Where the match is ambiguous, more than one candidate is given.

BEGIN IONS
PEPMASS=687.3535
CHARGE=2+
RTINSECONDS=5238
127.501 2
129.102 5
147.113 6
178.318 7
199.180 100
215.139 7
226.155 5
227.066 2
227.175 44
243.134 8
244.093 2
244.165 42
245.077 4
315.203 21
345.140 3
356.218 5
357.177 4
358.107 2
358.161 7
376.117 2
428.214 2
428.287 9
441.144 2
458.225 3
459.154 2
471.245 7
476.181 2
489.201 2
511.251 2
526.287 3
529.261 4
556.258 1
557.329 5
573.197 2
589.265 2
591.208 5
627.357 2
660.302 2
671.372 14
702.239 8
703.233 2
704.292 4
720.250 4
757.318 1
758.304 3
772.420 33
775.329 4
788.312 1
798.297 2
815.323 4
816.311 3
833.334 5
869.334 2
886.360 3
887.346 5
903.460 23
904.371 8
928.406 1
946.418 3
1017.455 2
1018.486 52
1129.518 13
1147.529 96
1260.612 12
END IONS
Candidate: LLEDMTNELAPK (99%)
Formula: C59H100N14O21S; Monoisotopic mass: 1372.6908 Da; Mass error: +1.2 ppm; Intensity explained: 85%; Bonds covered: 11 of 11; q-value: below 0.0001
Ions assigned: y1-H2O = 129.10, y1 = 147.11, a2 = 199.18, internal LE-CO = 215.14, y2-H2O = 226.16, internal ED-H2O = 227.07, b2 = 227.18, internal LE = 243.13, internal NE = 244.09, y2 = 244.17, internal ED = 245.08, y3 = 315.20, internal TNE = 345.14, b3 = 356.22, internal NEL = 357.18, internal EDM-H2O = 358.11, internal LED = 358.16, internal EDM = 376.12, internal NELA = 428.21, y4 = 428.29, internal TNEL = 458.23, b4 = 471.25, internal MTNE = 476.18, internal LEDM = 489.20, y5 = 557.33, y6 = 671.37, y7 = 772.42, y8 = 903.46, b8-H2O = 928.41, b8 = 946.42, y9 = 1018.49, y10-H2O = 1129.52, y10 = 1147.53, y11 = 1260.61

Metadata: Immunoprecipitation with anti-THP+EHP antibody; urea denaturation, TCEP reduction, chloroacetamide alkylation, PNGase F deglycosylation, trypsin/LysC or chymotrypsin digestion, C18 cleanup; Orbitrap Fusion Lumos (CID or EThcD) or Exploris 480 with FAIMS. Experimental condition: organism: Homo sapiens; method: Orbitrap Fusion Lumos, trypsin digest, EThcD. The digestion used trypsin. Peptides were fragmented with HCD.